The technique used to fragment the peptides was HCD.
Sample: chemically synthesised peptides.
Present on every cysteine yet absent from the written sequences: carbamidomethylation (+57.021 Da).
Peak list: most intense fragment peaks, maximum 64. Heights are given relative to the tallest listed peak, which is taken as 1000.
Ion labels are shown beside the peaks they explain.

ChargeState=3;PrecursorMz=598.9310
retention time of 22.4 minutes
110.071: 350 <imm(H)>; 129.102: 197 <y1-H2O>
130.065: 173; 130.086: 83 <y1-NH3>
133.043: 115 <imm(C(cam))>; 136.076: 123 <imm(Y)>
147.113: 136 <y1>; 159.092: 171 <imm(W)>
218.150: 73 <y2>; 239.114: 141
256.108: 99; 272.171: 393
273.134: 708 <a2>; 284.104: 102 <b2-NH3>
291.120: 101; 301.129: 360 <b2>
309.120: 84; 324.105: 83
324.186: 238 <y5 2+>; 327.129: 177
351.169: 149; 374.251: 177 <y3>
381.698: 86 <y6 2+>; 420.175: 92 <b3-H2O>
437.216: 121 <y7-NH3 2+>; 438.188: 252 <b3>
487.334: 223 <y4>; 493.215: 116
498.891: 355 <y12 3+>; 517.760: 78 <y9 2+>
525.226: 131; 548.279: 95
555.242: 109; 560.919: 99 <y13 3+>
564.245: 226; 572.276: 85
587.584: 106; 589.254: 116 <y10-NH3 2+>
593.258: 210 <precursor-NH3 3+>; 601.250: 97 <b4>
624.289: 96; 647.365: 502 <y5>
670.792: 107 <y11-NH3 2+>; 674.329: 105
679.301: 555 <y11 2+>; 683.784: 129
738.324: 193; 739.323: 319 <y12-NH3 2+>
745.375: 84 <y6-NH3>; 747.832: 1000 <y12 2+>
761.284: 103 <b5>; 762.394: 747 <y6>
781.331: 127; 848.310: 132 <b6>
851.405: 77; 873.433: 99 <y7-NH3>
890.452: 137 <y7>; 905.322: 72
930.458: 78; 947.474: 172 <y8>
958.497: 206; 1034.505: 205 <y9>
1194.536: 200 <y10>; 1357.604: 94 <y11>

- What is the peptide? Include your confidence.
  NWHYCSGQDCLRAK, 0.99